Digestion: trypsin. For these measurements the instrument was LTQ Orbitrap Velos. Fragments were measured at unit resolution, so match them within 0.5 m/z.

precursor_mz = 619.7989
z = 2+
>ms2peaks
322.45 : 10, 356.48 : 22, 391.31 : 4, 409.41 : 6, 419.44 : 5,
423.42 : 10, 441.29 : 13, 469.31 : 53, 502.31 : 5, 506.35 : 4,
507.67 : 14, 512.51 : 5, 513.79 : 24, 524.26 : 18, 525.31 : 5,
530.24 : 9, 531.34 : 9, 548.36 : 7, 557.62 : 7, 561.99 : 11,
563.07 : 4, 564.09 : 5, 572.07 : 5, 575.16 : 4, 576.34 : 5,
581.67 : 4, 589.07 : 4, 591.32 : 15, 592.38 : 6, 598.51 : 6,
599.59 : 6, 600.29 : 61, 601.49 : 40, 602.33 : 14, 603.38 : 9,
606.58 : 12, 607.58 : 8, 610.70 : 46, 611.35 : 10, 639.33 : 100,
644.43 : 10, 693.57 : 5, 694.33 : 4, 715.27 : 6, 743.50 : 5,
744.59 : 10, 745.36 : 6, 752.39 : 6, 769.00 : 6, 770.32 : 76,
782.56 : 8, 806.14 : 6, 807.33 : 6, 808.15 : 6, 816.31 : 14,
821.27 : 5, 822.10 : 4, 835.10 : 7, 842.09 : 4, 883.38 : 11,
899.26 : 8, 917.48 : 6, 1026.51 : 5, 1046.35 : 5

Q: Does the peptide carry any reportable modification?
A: Yes, report cyclisation to pyroglutamate on the N-terminus.

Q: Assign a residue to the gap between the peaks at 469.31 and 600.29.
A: The two peaks differ by 130.98; this matches methionine (M), residue mass 131.04.

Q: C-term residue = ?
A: Residue: arginine (R).

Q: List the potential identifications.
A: [Gln->pyro-Glu]-QLMLMDTTFR (0.99)

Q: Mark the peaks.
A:
y_3: 423.42
a_4: 441.29
b_4: 469.31
y_4-H2O: 506.35
y_8²⁺: 507.67
y_4: 524.26
y_4 iso1: 525.31
b_5: 600.29
p-H2O²⁺: 610.70
y_5: 639.33
b_6: 715.27
y_6-H2O: 752.39
y_6: 770.32
b_7: 816.31
y_7: 883.38
b_8: 917.48
b_9-H2O: 1046.35

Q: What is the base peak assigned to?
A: You are looking at y_5 at m/z 639.33, which corresponds to the last 5 residues (DTTFR), charge 1+.

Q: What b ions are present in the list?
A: b4, b5, b6, b7 and b8.

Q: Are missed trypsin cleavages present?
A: No.

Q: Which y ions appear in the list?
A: y3, y4, y5, y6, y7 and y8.